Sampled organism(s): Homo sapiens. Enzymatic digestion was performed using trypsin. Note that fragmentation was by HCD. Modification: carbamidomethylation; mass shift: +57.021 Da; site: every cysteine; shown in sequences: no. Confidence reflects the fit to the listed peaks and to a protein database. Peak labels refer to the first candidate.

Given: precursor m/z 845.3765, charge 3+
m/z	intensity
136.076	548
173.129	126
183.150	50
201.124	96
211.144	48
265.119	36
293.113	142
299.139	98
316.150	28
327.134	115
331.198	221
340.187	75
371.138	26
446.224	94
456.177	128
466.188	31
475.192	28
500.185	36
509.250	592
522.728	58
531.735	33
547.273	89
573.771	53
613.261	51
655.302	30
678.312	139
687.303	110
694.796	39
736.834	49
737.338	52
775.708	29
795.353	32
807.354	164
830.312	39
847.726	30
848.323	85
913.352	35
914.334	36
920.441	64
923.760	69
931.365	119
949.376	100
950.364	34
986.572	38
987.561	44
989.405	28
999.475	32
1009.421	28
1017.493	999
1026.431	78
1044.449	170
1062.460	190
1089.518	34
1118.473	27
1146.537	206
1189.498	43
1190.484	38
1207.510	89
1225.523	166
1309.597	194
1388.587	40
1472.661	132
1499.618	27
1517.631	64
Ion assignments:
m/z 331.198: y3 +PSK
m/z 446.224: y4 +D
m/z 547.273: y5 +T
m/z 678.312: y6 +M
m/z 807.354: y7 +E
m/z 920.441: y8 +L
m/z 1017.493: y9 +P
m/z 509.250: y9++
m/z 1146.537: y10 +E
m/z 573.771: y10++
m/z 1309.597: y11 +Y
m/z 655.302: y11++
m/z 1472.661: y12 +Y
m/z 736.834: y12++
m/z 201.124: b2 +SL
m/z 316.150: b3 +D
m/z 848.323: b8
m/z 949.376: b9 +T
m/z 1062.460: b10 +I
m/z 1225.523: b11 +Y
m/z 1388.587: b12 +Y
m/z 1517.631: b13 +E
m/z 999.475: y9-H2O
m/z 830.312: b8-H2O
m/z 931.365: b9-H2O
m/z 1044.449: b10-H2O
m/z 1207.510: b11-H2O
m/z 1499.618: b13-H2O
m/z 173.129: a2
m/z 183.150: int. PL-CO
m/z 211.144: int. PL
m/z 265.119: int. YE-CO
m/z 293.113: int. YE
m/z 299.139: int. YY-CO
m/z 327.134: int. YY
m/z 340.187: int. EPL
m/z 456.177: int. YYE
m/z 687.303: int. PLEMTD
m/z 136.076: Y immonium
m/z 737.338: y12++ iso1
Sequence: SLDDSSNETIYYEPLEMTDPSK
Probability correct: 99%
Mods: none; Calculated mass: 2533.1054 Da; Explained intensity: 86%; Bond coverage: 14 of 21; Source protein: BMP/retinoic acid-inducible neural-specific protein 2 (BRINP2, Q9C0B6); Location: 652-673; Species: Homo sapiens; Stretches of unproven order: S1-L2, D4-E8, P20-K22